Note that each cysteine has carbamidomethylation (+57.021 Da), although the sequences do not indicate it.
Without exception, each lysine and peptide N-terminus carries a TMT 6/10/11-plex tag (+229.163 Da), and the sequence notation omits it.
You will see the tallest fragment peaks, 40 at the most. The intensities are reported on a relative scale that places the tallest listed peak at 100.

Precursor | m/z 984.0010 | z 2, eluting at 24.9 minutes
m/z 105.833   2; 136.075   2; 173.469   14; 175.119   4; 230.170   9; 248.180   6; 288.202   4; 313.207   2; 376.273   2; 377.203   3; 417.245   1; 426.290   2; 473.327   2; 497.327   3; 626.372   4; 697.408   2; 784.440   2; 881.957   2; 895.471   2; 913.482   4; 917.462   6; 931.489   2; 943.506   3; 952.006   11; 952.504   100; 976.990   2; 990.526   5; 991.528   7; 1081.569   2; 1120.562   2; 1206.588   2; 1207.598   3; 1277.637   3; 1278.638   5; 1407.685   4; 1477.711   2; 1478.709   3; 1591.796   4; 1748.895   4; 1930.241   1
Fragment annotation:
| m/z | ion |
|---|---|
| 175.119 | y1+ |
| 288.202 | y2+ |
| 417.245 | y3+ |
| 990.526 | y8+ |
| 1206.588 | y10+ |
| 1277.637 | y11+ |
| 1477.711 | y13+ |
| 377.203 | b1+ |
| 426.290 | b2-CH4SO+ |
| 497.327 | b3-CH4SO+ |
| 626.372 | b4-CH4SO+ |
| 697.408 | b5-CH4SO+ |
| 784.440 | b6-CH4SO+ |
| 913.482 | b7-CH4SO+ |
| 1081.569 | b9-CH4SO+ |
| 952.006 | precursor-CH4SO++ |
| 136.075 | immonium Y |
| 230.170 | tag ion |
| 1478.709 | y13+ isotope |
Peptide call: M[Oxidation]LAEASEPAYLEEIR
P(correct): 90%
Modified residues: oxidation on M1
Elemental formula: C83[13C]4H140N19[15N]O29S
Theoretical neutral mass: 1965.9920 Da
Precursor error: -2.3 ppm
Explained intensity: 28%
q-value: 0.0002
Species: Chaetomium thermophilum
Observed mass: 1965.987 Da

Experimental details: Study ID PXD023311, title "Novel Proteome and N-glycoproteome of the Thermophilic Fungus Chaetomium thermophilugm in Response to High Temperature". This sample is of Thermochaetoides thermophila origin. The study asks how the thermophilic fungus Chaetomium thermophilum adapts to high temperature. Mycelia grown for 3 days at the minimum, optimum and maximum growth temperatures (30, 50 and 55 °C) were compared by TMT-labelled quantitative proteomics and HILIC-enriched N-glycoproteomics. The sample: strain: CGMCC 3.17990; material: mycelium; medium: CCM medium; time: 3 days growth; temperature: 30, 50 and 55 °C mixed in one TMT set; fraction: 3. The protease here was trypsin. Instrument and fragmentation method: Q Exactive Plus, HCD.